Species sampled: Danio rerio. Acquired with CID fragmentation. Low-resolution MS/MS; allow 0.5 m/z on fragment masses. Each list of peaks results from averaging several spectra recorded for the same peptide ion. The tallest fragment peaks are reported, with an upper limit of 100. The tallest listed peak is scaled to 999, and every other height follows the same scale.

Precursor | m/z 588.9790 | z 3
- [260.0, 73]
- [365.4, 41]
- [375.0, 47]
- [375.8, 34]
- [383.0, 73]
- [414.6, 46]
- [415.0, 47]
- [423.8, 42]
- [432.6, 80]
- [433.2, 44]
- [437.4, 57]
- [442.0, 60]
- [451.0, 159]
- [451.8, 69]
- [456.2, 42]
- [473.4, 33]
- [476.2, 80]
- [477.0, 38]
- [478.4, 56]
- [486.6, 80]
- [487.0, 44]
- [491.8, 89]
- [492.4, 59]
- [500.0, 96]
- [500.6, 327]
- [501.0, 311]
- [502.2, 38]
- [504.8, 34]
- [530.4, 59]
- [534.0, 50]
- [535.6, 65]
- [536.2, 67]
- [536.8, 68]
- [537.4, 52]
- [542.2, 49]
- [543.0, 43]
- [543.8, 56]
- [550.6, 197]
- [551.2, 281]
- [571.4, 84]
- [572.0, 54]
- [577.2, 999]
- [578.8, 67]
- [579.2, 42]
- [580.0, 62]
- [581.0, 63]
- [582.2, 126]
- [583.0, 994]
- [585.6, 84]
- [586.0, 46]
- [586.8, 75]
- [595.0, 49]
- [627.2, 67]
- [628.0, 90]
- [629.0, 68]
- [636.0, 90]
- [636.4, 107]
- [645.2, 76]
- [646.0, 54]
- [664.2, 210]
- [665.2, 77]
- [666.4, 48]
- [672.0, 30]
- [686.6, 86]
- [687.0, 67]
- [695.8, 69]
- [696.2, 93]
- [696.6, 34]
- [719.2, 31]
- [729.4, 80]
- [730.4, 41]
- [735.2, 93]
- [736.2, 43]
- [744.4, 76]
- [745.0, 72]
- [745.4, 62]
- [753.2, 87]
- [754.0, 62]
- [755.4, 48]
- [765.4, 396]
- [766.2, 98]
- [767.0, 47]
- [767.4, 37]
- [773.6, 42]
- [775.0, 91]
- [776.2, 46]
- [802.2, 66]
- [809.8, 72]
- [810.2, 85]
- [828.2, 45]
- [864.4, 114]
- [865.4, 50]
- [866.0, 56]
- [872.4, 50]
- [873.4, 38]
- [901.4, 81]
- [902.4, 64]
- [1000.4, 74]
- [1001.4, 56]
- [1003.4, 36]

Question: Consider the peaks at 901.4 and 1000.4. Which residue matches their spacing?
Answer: The separation is 99.0, consistent with valine (V) at residue mass 99.1.

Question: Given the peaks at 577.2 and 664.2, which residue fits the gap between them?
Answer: A difference of 87.0 is observed; it matches serine (S), residue mass 87.0.

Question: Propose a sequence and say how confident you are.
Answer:
* SESLKQEVVTSTTDLK (0.99)

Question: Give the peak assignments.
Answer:
- y8^2, 432.6
- b8^2, 451.0
- y4, 476.2
- b9-H2O^2, 491.8
- b9^2, 500.6
- b10^2, 551.2
- y5, 577.2
- parent-H2O^3, 583.0
- b12-H2O^2, 636.4
- y6, 664.2
- y6 iso1, 665.2
- b13^2, 696.2
- b14^2, 753.2
- y7, 765.4
- y14^2, 775.0
- b15^2, 810.2
- y8, 864.4
- y8 iso1, 865.4
- b8, 901.4
- b9, 1000.4
- b9 iso1, 1001.4

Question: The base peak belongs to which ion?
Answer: Ion y5 is the peak at m/z 577.2: the last 5 residues (TTDLK), charge 1+.

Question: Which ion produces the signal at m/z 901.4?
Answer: The peak at m/z 901.4 belongs to b8, i.e. the first 8 residues (SESLKQEV), charge 1+.

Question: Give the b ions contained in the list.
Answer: b8, b9, b10, b13, b14 and b15.